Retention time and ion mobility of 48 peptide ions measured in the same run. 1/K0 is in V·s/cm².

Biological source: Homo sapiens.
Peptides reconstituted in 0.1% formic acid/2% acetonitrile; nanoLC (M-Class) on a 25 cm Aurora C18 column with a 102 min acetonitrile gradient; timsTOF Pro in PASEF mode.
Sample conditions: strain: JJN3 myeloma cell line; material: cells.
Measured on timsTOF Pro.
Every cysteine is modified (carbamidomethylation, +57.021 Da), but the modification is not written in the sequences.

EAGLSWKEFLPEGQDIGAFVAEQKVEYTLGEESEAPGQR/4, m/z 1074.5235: 108.2 min, 1/K0 1.192
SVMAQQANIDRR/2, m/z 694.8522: 37.4 min, 1/K0 0.978
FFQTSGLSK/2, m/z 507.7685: 49.5 min, 1/K0 0.826
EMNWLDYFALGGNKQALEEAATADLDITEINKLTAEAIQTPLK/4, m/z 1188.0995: 118.6 min, 1/K0 1.320
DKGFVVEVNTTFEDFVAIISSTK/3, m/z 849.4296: 118.8 min, 1/K0 0.968
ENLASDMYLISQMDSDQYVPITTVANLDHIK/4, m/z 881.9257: 110.6 min, 1/K0 1.077
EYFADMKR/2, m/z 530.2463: 42.1 min, 1/K0 0.846
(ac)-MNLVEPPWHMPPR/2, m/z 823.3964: 73.2 min, 1/K0 1.025
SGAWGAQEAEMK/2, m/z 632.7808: 48.4 min, 1/K0 0.914
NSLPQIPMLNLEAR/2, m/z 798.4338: 98.5 min, 1/K0 1.027
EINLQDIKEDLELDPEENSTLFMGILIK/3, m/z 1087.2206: 114.1 min, 1/K0 1.084
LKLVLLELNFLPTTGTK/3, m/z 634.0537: 107.9 min, 1/K0 0.860
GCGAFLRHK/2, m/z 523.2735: 34.6 min, 1/K0 0.861
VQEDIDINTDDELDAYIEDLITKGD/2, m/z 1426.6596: 114.8 min, 1/K0 1.433
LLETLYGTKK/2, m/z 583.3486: 47.8 min, 1/K0 0.925
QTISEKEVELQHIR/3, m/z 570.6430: 50.0 min, 1/K0 0.832
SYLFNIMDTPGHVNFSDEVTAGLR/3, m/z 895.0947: 103.9 min, 1/K0 0.993
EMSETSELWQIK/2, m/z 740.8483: 81.2 min, 1/K0 0.980
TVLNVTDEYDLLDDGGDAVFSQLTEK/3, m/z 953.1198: 110.3 min, 1/K0 1.137
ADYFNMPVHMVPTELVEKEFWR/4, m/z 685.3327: 105.3 min, 1/K0 0.929
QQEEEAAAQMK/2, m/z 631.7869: 33.9 min, 1/K0 0.905
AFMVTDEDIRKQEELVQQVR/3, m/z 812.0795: 85.7 min, 1/K0 0.971
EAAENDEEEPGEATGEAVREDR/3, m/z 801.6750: 45.9 min, 1/K0 1.010
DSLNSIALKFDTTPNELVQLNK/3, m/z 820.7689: 99.6 min, 1/K0 0.929
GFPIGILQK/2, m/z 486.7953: 33.6 min, 1/K0 0.813
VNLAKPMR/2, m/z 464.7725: 34.1 min, 1/K0 0.802
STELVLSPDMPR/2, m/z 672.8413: 74.1 min, 1/K0 0.934
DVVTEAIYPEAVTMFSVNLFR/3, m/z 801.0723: 117.6 min, 1/K0 1.063
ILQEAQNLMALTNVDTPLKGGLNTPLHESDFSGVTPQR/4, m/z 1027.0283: 102.4 min, 1/K0 1.066
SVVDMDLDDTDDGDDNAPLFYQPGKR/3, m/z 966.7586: 92.6 min, 1/K0 0.976
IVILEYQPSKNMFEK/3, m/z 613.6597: 84.1 min, 1/K0 0.872
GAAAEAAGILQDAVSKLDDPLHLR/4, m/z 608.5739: 108.1 min, 1/K0 0.893
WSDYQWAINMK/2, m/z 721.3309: 88.2 min, 1/K0 0.978
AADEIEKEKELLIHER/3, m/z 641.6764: 61.1 min, 1/K0 0.878
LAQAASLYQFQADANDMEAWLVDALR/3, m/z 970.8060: 118.8 min, 1/K0 1.190
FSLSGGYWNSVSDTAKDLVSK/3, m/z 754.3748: 98.2 min, 1/K0 0.901
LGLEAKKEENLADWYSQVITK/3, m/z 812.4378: 91.0 min, 1/K0 0.961
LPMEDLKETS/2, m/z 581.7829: 56.2 min, 1/K0 0.870
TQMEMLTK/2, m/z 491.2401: 45.2 min, 1/K0 0.789
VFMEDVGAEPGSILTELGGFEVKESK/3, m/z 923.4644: 107.6 min, 1/K0 1.089
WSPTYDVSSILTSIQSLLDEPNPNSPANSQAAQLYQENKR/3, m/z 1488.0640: 117.7 min, 1/K0 1.213
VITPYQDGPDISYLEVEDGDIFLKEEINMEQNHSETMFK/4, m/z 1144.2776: 109.3 min, 1/K0 1.201
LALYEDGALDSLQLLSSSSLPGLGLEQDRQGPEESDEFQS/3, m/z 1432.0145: 114.0 min, 1/K0 1.209
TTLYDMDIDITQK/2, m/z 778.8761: 88.1 min, 1/K0 0.999
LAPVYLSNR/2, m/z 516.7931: 53.0 min, 1/K0 0.827
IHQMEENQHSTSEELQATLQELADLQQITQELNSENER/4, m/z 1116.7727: 109.6 min, 1/K0 0.975
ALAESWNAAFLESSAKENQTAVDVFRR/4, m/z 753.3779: 94.4 min, 1/K0 0.969
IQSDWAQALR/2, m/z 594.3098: 68.6 min, 1/K0 0.872